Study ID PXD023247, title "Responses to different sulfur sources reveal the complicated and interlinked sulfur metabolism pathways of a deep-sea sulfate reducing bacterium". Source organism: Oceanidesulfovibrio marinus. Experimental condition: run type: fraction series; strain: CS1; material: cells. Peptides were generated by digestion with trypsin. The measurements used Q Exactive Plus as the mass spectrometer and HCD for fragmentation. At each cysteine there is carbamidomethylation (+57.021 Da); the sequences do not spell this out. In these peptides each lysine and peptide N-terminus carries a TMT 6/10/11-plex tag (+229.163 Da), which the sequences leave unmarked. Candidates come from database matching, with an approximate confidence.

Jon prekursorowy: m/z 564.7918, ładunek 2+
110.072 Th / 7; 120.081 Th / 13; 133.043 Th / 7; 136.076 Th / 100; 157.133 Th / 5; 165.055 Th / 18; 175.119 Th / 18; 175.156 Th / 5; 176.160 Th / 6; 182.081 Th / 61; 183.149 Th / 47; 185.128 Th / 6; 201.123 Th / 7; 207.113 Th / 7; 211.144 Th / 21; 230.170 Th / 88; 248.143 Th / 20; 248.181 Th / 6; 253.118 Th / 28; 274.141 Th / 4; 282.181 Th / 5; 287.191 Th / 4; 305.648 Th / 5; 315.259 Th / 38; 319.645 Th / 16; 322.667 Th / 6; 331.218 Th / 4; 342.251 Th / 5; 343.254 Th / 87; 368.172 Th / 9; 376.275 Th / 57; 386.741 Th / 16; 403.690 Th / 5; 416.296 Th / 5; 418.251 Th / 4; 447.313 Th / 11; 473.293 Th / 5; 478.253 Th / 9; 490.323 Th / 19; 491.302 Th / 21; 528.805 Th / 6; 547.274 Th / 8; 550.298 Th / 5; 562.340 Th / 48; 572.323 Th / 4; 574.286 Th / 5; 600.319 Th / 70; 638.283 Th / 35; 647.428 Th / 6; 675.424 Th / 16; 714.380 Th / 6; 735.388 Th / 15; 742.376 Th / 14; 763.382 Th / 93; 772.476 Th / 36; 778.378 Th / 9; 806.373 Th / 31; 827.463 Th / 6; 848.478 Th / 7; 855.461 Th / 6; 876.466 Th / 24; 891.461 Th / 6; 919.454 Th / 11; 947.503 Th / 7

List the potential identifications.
{"GPSEYLAY": "98%"}

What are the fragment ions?
- 136.076: imm(Y)
- 763.382: b5
- 230.170: whole tag
- 600.319: b4
- 182.081: y1
- 253.118: y2
- 876.466: b6
- 735.388: a5
- 947.503: b7
- 287.191: b1
- 572.323: a4

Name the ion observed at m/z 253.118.
Peak m/z 253.118 -> y2: the last 2 residues (AY), charge 1+.

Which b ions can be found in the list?
b1, b4, b5, b6 and b7.

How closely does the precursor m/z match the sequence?
Against the calculated m/z of 564.7924, the error is -1.0 ppm.

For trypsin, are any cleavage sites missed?
It has none.